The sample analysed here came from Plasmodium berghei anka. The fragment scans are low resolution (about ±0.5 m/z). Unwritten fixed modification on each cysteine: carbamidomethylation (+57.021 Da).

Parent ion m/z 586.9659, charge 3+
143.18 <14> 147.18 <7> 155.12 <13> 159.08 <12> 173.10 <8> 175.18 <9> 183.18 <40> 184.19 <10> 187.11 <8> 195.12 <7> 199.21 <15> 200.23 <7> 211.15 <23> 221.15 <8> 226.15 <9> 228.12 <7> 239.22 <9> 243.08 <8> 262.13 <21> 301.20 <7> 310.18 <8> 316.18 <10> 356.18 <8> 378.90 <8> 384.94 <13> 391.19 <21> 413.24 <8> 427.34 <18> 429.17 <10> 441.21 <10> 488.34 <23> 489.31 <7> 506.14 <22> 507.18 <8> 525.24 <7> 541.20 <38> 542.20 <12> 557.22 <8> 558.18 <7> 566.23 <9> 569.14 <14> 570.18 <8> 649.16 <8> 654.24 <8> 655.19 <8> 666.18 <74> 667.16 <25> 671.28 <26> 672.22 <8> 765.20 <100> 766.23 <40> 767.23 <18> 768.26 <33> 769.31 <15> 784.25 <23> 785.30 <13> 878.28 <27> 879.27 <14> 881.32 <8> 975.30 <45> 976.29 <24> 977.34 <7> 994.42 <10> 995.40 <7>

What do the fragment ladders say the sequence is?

The precursor m/z of 586.9659 at charge 3+ translates to a neutral mass of 1757.876 Da.

y series, read from the C-terminus, starting from water plus a proton (19.018):
y1 175.18: +156.16 = R
y2 262.13: +86.95 = S
y3 391.19: +129.06 = E
y4 506.14: +114.95 = D
y5 666.18: +160.04 = C(+57.02)
y6 765.20: +99.02 = V
y7 878.28: +113.08 = L/I
y8 975.30: +97.02 = P
Spacing between the final y ion and MH+: 783.58 = a gap that this step does not resolve

From the N-terminus, the b series, with one proton (1.007) as its origin:
b2 228.12: +227.11 = a mass that would fit A + R, or K/Q + V, or L/I + N
b3 356.18: +128.06 = K/Q
b5 671.28: +315.10 = a mass that would fit E + W
b7 881.32: +210.04 = a mass that would fit L/I + P
b8 994.42: +113.10 = L/I

From b 671.28, y 975.30 and the neutral mass: 113.31 = L/I

The steps fix [227.11 Da](K/Q)[315.10 Da]LPLVCDESR, where a mass stands for residues that they leave open. Each L may be isoleucine.

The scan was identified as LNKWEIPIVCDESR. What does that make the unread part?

Gap 227.11 -> LN (227.127)
Gap 315.10 -> WE (315.122)
Its calculated mass is 1757.877 Da, and the precursor gives 1757.876.

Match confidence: 0.99
Assigned peaks:
* 159.08 = imm. W
* 175.18 = y1
* 228.12 = b2
* 262.13 = y2
* 356.18 = b3
* 391.19 = y3
* 441.21 = b7++
* 488.34 = y8++
* 506.14 = y4
* 507.18 = y4 isotope
* 525.24 = b4-NH3
* 649.16 = y5-NH3
* 654.24 = b5-NH3
* 666.18 = y5
* 667.16 = y5 isotope
* 671.28 = b5
* 672.22 = b5 isotope
* 765.20 = y6
* 766.23 = y6 isotope
* 878.28 = y7
* 879.27 = y7 isotope
* 881.32 = b7
* 975.30 = y8
* 976.29 = y8 isotope
* 994.42 = b8
* 995.40 = b8 isotope